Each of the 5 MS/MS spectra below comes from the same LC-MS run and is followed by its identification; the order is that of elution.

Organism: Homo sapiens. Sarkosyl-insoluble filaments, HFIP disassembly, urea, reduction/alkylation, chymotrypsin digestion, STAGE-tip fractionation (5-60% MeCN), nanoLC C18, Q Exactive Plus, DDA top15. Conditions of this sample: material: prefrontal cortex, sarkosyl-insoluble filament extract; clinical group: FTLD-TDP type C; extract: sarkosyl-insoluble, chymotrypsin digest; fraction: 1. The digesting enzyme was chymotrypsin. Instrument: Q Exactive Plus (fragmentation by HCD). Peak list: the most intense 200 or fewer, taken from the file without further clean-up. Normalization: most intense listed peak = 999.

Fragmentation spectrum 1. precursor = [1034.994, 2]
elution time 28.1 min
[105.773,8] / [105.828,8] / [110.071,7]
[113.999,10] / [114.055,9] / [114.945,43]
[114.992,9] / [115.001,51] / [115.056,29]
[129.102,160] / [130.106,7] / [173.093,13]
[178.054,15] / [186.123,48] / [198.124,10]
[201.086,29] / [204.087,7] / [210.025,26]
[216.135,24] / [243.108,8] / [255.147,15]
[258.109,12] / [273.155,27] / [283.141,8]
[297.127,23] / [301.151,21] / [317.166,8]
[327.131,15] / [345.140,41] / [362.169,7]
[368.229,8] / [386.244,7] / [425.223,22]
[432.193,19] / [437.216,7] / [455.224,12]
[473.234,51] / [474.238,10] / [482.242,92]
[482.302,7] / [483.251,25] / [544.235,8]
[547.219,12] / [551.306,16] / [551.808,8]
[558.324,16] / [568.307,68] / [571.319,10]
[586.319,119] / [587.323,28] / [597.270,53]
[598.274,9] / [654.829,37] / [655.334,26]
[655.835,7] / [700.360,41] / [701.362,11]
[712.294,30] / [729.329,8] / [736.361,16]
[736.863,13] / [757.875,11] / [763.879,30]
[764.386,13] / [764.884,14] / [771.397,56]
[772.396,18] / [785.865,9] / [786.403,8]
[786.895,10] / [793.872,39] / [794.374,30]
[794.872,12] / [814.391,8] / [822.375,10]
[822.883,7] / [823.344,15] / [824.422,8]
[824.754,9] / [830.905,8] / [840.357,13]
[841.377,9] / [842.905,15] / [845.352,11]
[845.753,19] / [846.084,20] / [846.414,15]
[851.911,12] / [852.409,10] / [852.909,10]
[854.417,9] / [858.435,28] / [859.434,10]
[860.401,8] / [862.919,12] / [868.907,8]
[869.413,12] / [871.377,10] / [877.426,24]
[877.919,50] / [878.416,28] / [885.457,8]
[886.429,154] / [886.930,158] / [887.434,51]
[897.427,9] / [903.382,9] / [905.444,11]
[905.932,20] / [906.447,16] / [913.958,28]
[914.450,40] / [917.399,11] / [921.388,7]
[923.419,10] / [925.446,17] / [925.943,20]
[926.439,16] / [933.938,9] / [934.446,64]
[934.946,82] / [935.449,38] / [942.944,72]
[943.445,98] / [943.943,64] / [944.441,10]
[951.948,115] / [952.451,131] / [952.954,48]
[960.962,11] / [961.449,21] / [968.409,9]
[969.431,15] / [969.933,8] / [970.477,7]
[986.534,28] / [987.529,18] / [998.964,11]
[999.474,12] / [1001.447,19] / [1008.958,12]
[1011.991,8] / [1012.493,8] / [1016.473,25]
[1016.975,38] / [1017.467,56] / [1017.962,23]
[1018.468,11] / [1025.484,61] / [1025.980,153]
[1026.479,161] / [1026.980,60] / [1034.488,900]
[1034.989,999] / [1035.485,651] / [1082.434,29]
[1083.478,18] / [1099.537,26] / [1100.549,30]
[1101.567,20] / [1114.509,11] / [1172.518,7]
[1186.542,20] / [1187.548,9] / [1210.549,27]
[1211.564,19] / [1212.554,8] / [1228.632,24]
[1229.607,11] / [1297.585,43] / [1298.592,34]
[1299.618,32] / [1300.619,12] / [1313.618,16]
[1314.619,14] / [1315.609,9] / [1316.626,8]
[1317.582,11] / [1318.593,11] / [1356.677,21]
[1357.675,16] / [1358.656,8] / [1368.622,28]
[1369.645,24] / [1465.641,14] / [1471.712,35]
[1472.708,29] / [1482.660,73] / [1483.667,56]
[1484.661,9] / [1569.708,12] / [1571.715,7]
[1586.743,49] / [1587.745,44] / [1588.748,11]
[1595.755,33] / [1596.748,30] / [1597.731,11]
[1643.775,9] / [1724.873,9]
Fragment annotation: 297.127: y2 +MF; 425.223: y3 +K; 482.242: y4 +G; 597.270: y5 +D; 712.294: y6 +D; 840.357: y7 +Q; 968.409: y8 +Q; 1210.549: y10 +KN; 1297.585: y11 +S; 1368.622: y12 +A; 1482.660: y13 +N; 1595.755: y14 +I; 905.932: y16^2 +SK; 934.446: y17^2 +G; 998.964: y18^2 +E; 201.086: b2 +AE; 258.109: b3 +G; 345.140: b4 +S; 473.234: b5 +K; 586.319: b6 +I; 700.360: b7 +N; 771.397: b8 +A; 858.435: b9 +S; 986.534: b10 +K; 1100.549: b11 +N; 1228.632: b12 +Q; 1356.677: b13 +Q; 1471.712: b14 +D; 736.361: b14^2; 1586.743: b15 +D; 793.872: b15^2; 1643.775: b16 +G; 822.375: b16^2; 886.429: b17^2 +K; 951.948: b18^2 +M; 1465.641: y13-NH3; 897.427: y16-NH3^2; 925.446: y17-H2O^2; 327.131: b4-H2O; 455.224: b5-H2O; 568.307: b6-H2O; 1569.708: b15-NH3; 877.426: b17-H2O^2; 877.919: b17-NH3^2; 942.944: b18-H2O^2; 943.445: b18-NH3^2; 173.093: a2; 558.324: a6; 1025.484: p-H2O^2; 1025.980: p-NH3^2; 1034.488: p^2; 186.123: GK internal; 198.124: SK-H2O internal; 216.135: SK internal; 243.108: NQ internal; 255.147: GSK-H2O internal; 273.155: GSK internal; 301.151: DGK internal; 317.166: GKM internal; 432.193: DGKM internal; 474.238: b5 13C; 587.323: b6 13C; 598.274: y5 13C; 701.362: b7 13C; 736.863: b14^2 13C; 772.396: b8 13C; 794.374: b15^2 13C; 794.872: b15^2 13C2; 822.883: b16^2 13C; 859.434: b9 13C; 878.416: b17-NH3^2 13C; 886.930: b17^2 13C; 887.434: b17^2 13C2; 925.943: y17-H2O^2 13C; 926.439: y17-H2O^2 13C2; 934.946: y17^2 13C; 935.449: y17^2 13C2; 943.943: b18-NH3^2 13C; 944.441: b18-NH3^2 13C2; 952.451: b18^2 13C; 952.954: b18^2 13C2; 987.529: b10 13C; 999.474: y18^2 13C; 1026.479: p-NH3^2 13C; 1026.980: p-NH3^2 13C2; 1034.989: p^2 13C; 1035.485: p^2 13C2; 1298.592: y11 13C; 1357.675: b13 13C; 1472.708: b14 13C; 1483.667: y13 13C; 1484.661: y13 13C2; 1587.745: b15 13C; 1588.748: b15 13C2; 1596.748: y14 13C
Potential peptides:
1) AEGSKINASKNQQDDGKMF with an M+1 precursor (confidence 0.99)
Elemental formula: C85H138N26O32S
Cleavages seen: 18 of 18
Measured neutral mass: 2067.973 Da (M+1 peak)

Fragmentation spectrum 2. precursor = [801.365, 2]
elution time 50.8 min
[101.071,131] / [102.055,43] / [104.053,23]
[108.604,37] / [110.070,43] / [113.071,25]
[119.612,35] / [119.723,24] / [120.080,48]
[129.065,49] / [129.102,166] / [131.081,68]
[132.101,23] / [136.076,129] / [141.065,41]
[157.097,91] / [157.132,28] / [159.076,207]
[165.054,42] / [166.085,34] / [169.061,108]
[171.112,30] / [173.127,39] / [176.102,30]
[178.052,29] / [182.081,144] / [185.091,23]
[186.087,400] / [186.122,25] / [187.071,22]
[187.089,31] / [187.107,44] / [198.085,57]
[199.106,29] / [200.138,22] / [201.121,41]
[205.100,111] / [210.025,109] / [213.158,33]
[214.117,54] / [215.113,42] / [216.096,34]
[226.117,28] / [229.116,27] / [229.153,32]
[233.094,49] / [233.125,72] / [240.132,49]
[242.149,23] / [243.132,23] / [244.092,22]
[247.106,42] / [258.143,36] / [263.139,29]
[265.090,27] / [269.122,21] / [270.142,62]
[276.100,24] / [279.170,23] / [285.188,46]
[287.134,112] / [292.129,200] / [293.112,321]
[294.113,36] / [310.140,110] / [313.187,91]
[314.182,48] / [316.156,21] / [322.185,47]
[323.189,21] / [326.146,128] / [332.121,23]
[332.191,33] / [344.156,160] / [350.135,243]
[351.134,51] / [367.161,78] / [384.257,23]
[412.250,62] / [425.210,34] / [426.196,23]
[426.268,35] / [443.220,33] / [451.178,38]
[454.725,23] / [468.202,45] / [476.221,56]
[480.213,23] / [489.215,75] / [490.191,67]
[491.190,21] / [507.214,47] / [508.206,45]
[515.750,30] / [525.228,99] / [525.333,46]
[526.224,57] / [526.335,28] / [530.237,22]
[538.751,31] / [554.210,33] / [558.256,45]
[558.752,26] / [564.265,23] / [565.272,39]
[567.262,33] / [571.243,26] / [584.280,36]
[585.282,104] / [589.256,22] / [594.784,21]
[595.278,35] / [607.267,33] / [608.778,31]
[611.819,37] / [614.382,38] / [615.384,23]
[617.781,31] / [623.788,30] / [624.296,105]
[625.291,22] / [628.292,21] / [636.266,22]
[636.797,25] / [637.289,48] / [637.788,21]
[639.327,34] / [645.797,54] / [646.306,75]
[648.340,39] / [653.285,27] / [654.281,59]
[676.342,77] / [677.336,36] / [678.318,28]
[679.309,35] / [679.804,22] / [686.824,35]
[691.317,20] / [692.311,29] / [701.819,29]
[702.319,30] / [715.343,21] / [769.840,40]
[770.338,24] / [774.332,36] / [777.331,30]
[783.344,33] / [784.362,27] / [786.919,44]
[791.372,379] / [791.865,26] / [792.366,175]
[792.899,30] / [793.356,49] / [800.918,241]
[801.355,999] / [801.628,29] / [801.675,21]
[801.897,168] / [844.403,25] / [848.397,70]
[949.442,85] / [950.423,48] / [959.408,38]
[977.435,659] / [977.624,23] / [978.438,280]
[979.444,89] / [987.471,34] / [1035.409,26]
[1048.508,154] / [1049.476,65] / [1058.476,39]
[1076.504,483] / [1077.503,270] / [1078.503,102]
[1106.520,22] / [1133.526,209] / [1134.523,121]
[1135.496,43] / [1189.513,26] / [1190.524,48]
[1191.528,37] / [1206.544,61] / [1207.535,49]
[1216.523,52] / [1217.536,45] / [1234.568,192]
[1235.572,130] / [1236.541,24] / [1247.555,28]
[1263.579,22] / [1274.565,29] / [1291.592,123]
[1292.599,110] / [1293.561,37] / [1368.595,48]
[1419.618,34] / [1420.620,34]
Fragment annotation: 182.081: y1 +Y; 310.140: y2 +Q; 367.161: y3 +G; 468.202: y4 +T; 525.228: y5 +G; 624.296: y6 +V; 233.094: b2 +TM; 476.221: b4 +SR; 676.342: b6 +SL; 791.372: b7 +D; 848.397: b8 +G; 977.435: b9 +E; 489.215: b9^2; 1076.504: b10 +V; 538.751: b10^2; 1133.526: b11 +G; 567.262: b11^2; 1234.568: b12 +T; 617.781: b12^2; 1291.592: b13 +G; 646.306: b13^2; 293.112: y2-NH3; 350.135: y3-NH3; 451.178: y4-NH3; 507.214: y5-H2O; 508.206: y5-NH3; 607.267: y6-NH3; 1263.579: y12-H2O; 774.332: b7-NH3; 959.408: b9-H2O; 480.213: b9-H2O^2; 1058.476: b10-H2O; 530.237: b10-NH3^2; 558.256: b11-H2O^2; 608.778: b12-H2O^2; 1274.565: b13-NH3; 637.289: b13-H2O^2; 701.819: b14-NH3^2; 205.100: a2; 292.129: a3; 949.442: a9; 1048.508: a10; 129.102: VG-CO internal; 131.081: GT-CO internal; 141.065: GT-H2O internal; 157.097: VG internal; 159.076: GT internal; 169.061: GE-H2O internal; 173.127: SL-CO internal; 186.087: GQ internal; 187.071: GE internal; 198.085: GTG-H2O internal; 201.121: SL internal; 216.096: GTG internal; 229.116: LD internal; 240.132: VGT-H2O internal; 258.143: VGT internal; 269.122: TGQ-H2O internal; 287.134: TGQ internal; 344.156: GTGQ internal; 101.071: imm. Q; 102.055: imm. E; 104.053: imm. M; 136.076: imm. Y; 187.089: GQ internal 13C; 294.113: y2-NH3 13C; 558.752: b11-H2O^2 13C; 637.788: b13-H2O^2 13C; 702.319: b14-NH3^2 13C; 978.438: b9 13C; 979.444: b9 13C2; 1077.503: b10 13C; 1078.503: b10 13C2; 1134.523: b11 13C; 1235.572: b12 13C; 1292.599: b13 13C
Potential peptides:
1) TMSRSLDGEVGTGQY with an M+1 precursor (confidence 0.99)
Elemental formula: C65H105N19O26S
Cleavages seen: 11 of 14
Measured neutral mass: 1600.715 Da (M+1 peak)

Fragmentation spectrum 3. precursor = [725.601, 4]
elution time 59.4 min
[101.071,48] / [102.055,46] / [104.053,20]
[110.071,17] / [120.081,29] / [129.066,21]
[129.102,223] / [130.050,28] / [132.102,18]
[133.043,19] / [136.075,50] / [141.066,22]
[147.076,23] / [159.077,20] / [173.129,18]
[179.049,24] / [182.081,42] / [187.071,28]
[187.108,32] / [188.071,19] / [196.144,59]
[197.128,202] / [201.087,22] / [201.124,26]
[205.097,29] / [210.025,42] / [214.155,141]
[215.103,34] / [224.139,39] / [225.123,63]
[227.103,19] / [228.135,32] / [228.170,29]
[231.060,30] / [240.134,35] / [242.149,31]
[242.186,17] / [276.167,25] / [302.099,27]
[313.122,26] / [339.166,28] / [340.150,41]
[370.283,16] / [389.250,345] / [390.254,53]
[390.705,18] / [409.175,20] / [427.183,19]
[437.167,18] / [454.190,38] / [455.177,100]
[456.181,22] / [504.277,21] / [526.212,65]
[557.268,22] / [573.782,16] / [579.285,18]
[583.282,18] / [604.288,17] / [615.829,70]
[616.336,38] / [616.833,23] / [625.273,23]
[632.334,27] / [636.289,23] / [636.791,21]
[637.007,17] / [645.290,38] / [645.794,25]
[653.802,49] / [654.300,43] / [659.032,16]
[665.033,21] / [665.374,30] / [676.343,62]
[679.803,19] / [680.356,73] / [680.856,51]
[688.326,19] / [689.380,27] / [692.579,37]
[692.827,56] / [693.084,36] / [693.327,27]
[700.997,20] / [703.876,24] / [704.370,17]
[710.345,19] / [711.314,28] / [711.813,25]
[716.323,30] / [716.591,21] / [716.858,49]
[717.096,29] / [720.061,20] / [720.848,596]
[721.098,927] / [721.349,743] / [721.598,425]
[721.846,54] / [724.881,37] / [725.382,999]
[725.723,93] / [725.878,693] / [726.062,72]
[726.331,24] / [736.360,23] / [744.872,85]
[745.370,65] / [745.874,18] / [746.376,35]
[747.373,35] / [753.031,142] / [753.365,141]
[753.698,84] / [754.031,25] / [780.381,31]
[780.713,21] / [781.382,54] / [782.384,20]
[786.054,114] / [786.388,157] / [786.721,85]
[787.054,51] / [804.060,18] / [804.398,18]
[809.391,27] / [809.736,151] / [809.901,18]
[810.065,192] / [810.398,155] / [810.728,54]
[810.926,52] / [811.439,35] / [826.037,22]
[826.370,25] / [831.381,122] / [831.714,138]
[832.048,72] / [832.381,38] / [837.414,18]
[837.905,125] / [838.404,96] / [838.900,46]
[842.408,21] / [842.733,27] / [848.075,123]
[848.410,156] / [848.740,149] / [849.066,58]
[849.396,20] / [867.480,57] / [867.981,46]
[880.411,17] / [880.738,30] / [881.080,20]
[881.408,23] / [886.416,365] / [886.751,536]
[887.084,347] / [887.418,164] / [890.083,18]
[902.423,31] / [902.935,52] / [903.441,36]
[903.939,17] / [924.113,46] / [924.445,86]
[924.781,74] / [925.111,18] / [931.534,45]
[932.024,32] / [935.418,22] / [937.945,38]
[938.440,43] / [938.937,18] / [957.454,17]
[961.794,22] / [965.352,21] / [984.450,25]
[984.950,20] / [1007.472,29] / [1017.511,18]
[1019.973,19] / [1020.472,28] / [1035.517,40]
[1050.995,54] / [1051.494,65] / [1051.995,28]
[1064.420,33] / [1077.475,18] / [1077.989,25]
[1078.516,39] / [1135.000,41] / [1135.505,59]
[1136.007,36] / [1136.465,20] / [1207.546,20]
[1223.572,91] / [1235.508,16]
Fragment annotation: 132.102: y1 +L; 389.250: y3 +TR; 504.277: y4 +D; 632.334: y5 +Q; 615.829: y11^2; 680.356: y12^2 +E; 744.872: y13^2 +E; 809.391: y14^2 +E; 837.905: y15^2 +G; 902.423: y16^2 +E; 937.945: y17^2 +A; 1050.995: y19^2 +PE; 700.997: y19^3; 753.031: y20^3 +R; 786.054: y21^3 +V; 809.736: y22^3 +A; 848.075: y23^3 +D; 886.416: y24^3 +D; 924.113: y25^3 +L; 242.149: b2 +QL; 736.360: y13-NH3^2; 224.139: b2-H2O; 225.123: b2-NH3; 339.166: b3-H2O; 340.150: b3-NH3; 454.190: b4-H2O; 455.177: b4-NH3; 526.212: b5-NH3; 781.382: b7-NH3; 390.705: b7-H2O^2; 1007.472: b9-NH3; 1078.516: b10-NH3; 1207.546: b11-NH3; 604.288: b11-NH3^2; 101.071: a1; 214.155: a2; 720.848: p-H2O^4; 721.098: p-NH3^4; 159.077: DA-CO internal; 173.129: TV-CO internal; 187.071: DA internal; 201.087: EA internal; 201.124: TV internal; 227.103: PE internal; 231.060: DD internal; 302.099: DDA internal; 427.183: PEAE internal; 102.055: imm. E; 390.254: y3 13C; 456.181: b4-NH3 13C; 616.336: y11^2 13C; 616.833: y11^2 13C2; 680.856: y12^2 13C; 721.349: p-NH3^4 13C; 721.598: p-NH3^4 13C2; 721.846: p-NH3^4 13C3; 745.370: y13^2 13C; 745.874: y13^2 13C2; 753.365: y20^3 13C; 753.698: y20^3 13C2; 754.031: y20^3 13C3; 782.384: b7-NH3 13C; 786.388: y21^3 13C; 786.721: y21^3 13C2; 787.054: y21^3 13C3; 810.065: y22^3 13C; 810.398: y22^3 13C2; 810.728: y22^3 13C3; 838.404: y15^2 13C; 838.900: y15^2 13C2; 848.410: y23^3 13C; 848.740: y23^3 13C2; 886.751: y24^3 13C; 887.084: y24^3 13C2; 887.418: y24^3 13C3; 924.445: y25^3 13C; 924.781: y25^3 13C2; 925.111: y25^3 13C3; 938.440: y17^2 13C; 938.937: y17^2 13C2; 1051.494: y19^2 13C; 1051.995: y19^2 13C2
Potential peptides:
1) QLDDAVRPEAEGEEEGRATVNQDTRL with an M+1 precursor (confidence 0.99)
Elemental formula: C117H192N38O48
Cleavages seen: 18 of 25
Measured neutral mass: 2898.375 Da (M+1 peak)

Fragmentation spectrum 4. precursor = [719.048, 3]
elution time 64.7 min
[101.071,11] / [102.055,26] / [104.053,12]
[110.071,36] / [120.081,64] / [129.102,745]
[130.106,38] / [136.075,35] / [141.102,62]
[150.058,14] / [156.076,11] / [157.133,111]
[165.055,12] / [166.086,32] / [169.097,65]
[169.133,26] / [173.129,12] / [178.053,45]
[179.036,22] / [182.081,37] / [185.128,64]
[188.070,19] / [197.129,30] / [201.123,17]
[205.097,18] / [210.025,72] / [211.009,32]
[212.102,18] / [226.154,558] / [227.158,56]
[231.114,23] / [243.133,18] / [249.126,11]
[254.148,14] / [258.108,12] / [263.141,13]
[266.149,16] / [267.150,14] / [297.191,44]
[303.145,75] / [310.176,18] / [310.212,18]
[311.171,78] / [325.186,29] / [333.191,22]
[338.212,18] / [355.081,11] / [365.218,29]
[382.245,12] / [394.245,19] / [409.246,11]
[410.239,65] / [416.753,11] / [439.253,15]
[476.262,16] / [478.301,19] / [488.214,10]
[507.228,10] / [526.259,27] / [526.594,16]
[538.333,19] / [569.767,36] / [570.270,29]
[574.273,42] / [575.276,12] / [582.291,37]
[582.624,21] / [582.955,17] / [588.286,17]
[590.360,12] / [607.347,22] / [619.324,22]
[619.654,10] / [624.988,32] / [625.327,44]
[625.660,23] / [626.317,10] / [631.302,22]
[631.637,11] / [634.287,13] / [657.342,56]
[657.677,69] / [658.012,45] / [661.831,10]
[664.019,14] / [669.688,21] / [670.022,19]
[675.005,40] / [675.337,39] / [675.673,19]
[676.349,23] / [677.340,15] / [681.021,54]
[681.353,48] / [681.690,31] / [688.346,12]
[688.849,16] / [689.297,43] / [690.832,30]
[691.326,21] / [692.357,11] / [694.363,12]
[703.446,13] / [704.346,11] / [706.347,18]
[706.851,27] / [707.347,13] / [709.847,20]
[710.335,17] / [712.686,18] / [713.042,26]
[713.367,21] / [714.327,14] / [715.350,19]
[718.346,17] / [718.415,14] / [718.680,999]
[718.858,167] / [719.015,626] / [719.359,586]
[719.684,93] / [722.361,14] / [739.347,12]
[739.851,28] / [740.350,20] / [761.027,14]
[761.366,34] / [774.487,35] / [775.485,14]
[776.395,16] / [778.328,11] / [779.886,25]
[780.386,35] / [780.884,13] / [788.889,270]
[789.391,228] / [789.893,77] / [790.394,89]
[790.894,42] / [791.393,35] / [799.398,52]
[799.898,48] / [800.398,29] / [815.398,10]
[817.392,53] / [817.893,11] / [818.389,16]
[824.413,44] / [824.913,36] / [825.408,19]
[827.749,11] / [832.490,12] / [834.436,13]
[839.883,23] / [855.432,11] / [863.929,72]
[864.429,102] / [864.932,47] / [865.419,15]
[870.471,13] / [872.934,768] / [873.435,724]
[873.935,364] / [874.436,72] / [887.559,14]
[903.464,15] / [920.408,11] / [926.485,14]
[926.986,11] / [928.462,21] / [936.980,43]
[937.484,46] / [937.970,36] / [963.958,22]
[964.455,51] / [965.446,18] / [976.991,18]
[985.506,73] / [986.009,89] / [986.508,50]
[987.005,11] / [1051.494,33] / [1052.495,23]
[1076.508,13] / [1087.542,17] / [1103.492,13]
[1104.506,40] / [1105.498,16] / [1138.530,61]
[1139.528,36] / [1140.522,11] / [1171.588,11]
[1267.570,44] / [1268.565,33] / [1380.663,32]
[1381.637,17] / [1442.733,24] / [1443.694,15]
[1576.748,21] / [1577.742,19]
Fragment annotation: 166.086: y1 +F; 303.145: y2 +H; 574.273: y4 +RD; 689.297: y5 +D; 817.392: y6 +K; 964.455: y7 +F; 1051.494: y8 +S; 1138.530: y9 +S; 569.767: y9^2; 1267.570: y10 +E; 634.287: y10^2; 1380.663: y11 +L; 690.832: y11^2; 788.889: y13^2 +PV; 824.413: y14^2 +A; 872.934: y15^2 +P; 936.980: y16^2 +K; 624.988: y16^3; 985.506: y17^2 +P; 657.342: y17^3; 681.021: y18^3 +A; 185.128: b2 +LA; 338.212: b7^2; 774.487: b8 +V; 887.559: b9 +L; 779.886: y13-H2O^2; 780.386: y13-NH3^2; 815.398: y14-H2O^2; 863.929: y15-H2O^2; 864.429: y15-NH3^2; 928.462: y16-NH3^2; 976.991: y17-NH3^2; 197.129: b4-NH3^2; 157.133: a2; 713.042: p-NH3^3; 141.102: AP-CO internal; 169.097: AP internal; 226.154: PK internal; 243.133: LE internal; 266.149: PAP internal; 297.191: APK internal; 310.212: PVL internal; 365.218: PAPV internal; 394.245: APKP internal; 439.253: PVLE internal; 478.301: PAPVL internal; 607.347: PAPVLE internal; 102.055: imm. E; 110.071: imm. H; 120.081: imm. F; 227.158: PK internal 13C; 570.270: y9^2 13C; 575.276: y4 13C; 625.327: y16^3 13C; 625.660: y16^3 13C2; 657.677: y17^3 13C; 658.012: y17^3 13C2; 681.353: y18^3 13C; 681.690: y18^3 13C2; 775.485: b8 13C; 780.884: y13-NH3^2 13C; 789.391: y13^2 13C; 789.893: y13^2 13C2; 790.394: y13^2 13C3; 818.389: y6 13C; 824.913: y14^2 13C; 825.408: y14^2 13C2; 864.932: y15-NH3^2 13C; 873.435: y15^2 13C; 873.935: y15^2 13C2; 874.436: y15^2 13C3; 937.484: y16^2 13C; 986.009: y17^2 13C; 986.508: y17^2 13C2; 987.005: y17^2 13C3; 1052.495: y8 13C; 1139.528: y9 13C; 1140.522: y9 13C2; 1268.565: y10 13C
Potential peptides:
1) LAPKPAPVLESSFKDRDHF with an M+1 precursor (confidence 0.99)
Elemental formula: C99H152N26O28
Cleavages seen: 17 of 18
Measured neutral mass: 2154.122 Da (M+1 peak)

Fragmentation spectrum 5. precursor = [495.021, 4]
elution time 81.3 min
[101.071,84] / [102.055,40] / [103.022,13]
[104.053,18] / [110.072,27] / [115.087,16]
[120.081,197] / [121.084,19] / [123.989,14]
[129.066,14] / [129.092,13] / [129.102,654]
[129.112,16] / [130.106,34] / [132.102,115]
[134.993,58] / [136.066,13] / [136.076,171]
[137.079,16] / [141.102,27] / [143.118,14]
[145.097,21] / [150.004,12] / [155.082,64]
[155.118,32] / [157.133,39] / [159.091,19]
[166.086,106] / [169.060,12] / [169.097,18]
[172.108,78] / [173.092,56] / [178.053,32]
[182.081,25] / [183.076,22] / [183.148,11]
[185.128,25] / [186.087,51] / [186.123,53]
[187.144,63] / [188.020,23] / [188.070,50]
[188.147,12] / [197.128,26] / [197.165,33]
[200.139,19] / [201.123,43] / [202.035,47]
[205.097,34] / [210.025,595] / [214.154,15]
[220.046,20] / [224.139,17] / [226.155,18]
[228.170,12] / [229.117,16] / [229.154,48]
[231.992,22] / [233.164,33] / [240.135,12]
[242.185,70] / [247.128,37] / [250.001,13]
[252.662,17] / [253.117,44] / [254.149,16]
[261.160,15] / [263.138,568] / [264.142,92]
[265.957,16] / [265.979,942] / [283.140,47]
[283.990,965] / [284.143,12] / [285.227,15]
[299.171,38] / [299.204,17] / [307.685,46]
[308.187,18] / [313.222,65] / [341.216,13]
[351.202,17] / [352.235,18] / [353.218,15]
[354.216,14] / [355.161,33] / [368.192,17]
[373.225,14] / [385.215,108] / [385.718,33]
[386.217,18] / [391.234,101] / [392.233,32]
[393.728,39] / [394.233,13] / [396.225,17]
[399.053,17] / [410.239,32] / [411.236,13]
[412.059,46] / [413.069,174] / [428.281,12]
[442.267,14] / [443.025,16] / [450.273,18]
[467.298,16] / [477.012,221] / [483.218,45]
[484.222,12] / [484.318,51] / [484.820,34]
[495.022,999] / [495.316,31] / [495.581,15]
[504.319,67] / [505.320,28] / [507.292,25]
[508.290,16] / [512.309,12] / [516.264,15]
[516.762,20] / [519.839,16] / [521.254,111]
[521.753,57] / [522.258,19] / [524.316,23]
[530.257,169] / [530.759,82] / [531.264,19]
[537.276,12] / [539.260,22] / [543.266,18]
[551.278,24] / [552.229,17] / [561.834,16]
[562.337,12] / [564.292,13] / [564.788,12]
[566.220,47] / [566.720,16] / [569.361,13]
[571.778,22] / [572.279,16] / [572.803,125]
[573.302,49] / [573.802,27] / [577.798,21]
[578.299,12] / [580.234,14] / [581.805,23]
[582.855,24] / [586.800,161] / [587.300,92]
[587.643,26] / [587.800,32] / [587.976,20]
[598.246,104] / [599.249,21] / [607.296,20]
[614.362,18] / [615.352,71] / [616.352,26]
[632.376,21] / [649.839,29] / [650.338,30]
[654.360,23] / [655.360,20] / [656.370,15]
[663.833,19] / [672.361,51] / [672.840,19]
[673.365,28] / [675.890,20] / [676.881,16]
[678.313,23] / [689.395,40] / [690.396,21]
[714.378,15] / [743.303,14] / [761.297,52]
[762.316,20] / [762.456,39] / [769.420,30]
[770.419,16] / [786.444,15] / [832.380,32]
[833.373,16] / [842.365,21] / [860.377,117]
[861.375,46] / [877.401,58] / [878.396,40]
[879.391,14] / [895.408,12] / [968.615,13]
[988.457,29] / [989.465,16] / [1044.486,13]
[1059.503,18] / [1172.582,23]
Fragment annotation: 166.086: y1 +F; 263.138: y2 +P; 391.234: y3 +K; 504.319: y4 +L; 252.662: y4^2; 632.376: y5 +Q; 689.395: y6 +G; 786.444: y7 +P; 393.728: y7^2; 450.273: y8^2 +L; 539.260: b10^2; 672.840: b13^2 +LPG; 373.225: y3-H2O; 615.352: y5-NH3; 672.361: y6-NH3; 769.420: y7-NH3; 385.215: y7-NH3^2; 183.076: b2-H2O; 368.192: b4-H2O; 483.218: b5-H2O; 598.246: b6-H2O; 761.297: b7-H2O; 860.377: b8-H2O; 988.457: b9-H2O; 1059.503: b10-H2O; 530.257: b10-H2O^2; 1172.582: b11-H2O; 586.800: b11-H2O^2; 663.833: b13-H2O^2; 102.055: a1; 173.092: a2; 283.140: PGQ internal; 299.171: GQL internal; 313.222: KAL internal; 396.225: LPGQ internal; 467.298: QLKP internal; 524.316: PGQLK internal; 101.071: imm. Q; 120.081: imm. F; 136.076: imm. Y; 121.084: imm. F 13C; 137.079: imm. Y 13C; 264.142: y2 13C; 284.143: PGQ internal 13C; 385.718: y7-NH3^2 13C; 386.217: y7-NH3^2 13C2; 394.233: y7^2 13C; 484.222: b5-H2O 13C; 505.320: y4 13C; 530.759: b10-H2O^2 13C; 531.264: b10-H2O^2 13C2; 587.300: b11-H2O^2 13C; 587.800: b11-H2O^2 13C2; 599.249: b6-H2O 13C; 616.352: y5-NH3 13C; 673.365: y6-NH3 13C; 690.396: y6 13C; 770.419: y7-NH3 13C; 861.375: b8-H2O 13C; 989.465: b9-H2O 13C
Potential peptides:
1) EAGKDDYVKALPGQLKPF with an M+1 precursor (confidence 0.90)
Elemental formula: C91H142N22O27
Cleavages seen: 8 of 17
Measured neutral mass: 1976.055 Da (M+1 peak)